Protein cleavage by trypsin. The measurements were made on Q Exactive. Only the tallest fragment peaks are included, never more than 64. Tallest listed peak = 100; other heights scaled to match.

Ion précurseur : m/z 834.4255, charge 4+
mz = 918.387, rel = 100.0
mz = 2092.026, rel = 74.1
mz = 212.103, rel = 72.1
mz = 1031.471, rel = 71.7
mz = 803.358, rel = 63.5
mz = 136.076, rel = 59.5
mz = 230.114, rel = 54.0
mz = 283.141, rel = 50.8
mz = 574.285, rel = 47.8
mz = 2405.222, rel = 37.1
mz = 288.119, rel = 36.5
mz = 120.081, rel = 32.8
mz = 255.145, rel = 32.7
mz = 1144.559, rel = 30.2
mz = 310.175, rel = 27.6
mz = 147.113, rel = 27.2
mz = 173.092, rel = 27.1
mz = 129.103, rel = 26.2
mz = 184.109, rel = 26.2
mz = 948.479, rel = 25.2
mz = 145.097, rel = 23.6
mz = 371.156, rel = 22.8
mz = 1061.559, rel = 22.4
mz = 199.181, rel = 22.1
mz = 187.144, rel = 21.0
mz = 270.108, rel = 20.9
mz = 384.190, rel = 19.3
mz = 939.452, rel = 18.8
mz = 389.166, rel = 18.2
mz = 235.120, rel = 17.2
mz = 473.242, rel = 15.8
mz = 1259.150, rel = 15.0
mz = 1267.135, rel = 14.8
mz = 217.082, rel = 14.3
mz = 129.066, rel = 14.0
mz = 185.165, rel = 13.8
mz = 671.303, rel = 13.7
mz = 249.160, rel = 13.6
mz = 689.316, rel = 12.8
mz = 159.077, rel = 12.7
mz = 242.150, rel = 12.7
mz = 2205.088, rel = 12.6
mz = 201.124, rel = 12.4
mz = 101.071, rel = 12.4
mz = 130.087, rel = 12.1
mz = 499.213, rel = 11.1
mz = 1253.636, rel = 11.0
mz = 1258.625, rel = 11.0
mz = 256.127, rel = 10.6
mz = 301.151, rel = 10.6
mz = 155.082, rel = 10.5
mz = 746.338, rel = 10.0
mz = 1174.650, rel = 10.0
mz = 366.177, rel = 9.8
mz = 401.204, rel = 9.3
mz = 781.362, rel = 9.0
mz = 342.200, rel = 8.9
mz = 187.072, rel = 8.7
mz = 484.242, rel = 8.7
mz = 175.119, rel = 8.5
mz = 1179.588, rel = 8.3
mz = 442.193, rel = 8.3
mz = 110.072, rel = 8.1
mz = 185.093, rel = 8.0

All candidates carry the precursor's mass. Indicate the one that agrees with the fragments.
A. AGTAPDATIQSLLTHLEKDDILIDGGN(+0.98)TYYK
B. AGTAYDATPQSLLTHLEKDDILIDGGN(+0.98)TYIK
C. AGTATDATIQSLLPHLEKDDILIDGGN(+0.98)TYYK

C, that is, AGTATDATIQSLLPHLEKDDILIDGGN(+0.98)TYYK. Number of matched b and y ions: 13 for A, 4 for B and 17 for C.

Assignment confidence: fairly high, 90%
Assigned peaks:
| m/z | ion |
|---|---|
| 147.113 | y1 |
| 310.175 | y2 |
| 473.242 | y3 |
| 574.285 | y4 |
| 746.338 | y6 |
| 803.358 | y7 |
| 918.387 | y8 |
| 1031.471 | y9 |
| 1144.559 | y10 |
| 2092.026 | y18 |
| 2205.088 | y19 |
| 2405.222 | y21 |
| 1267.135 | y22²⁺ |
| 129.066 | b2 |
| 230.114 | b3 |
| 301.151 | b4 |
| 689.316 | b8 |
| 129.103 | y1-H2O |
| 130.087 | y1-NH3 |
| 1258.625 | y22-NH3²⁺ |
| 212.103 | b3-H2O |
| 283.141 | b4-H2O |
| 384.190 | b5-H2O |
| 499.213 | b6-H2O |
| 671.303 | b8-H2O |
| 101.071 | a2 |
| 145.097 | int. TA-CO |
| 155.082 | int. TA-H2O |
| 159.077 | int. GT |
| 173.092 | int. TA |
| 187.072 | int. DA |
| 201.124 | int. SL |
| 217.082 | int. TD |
| 235.120 | int. PH |
| 242.150 | int. IQ |
| 270.108 | int. ATD-H2O |
| 288.119 | int. ATD |
| 389.166 | int. TATD |
| 401.204 | int. DATI |
| 110.072 | imm(H) |
| 136.076 | imm(Y) |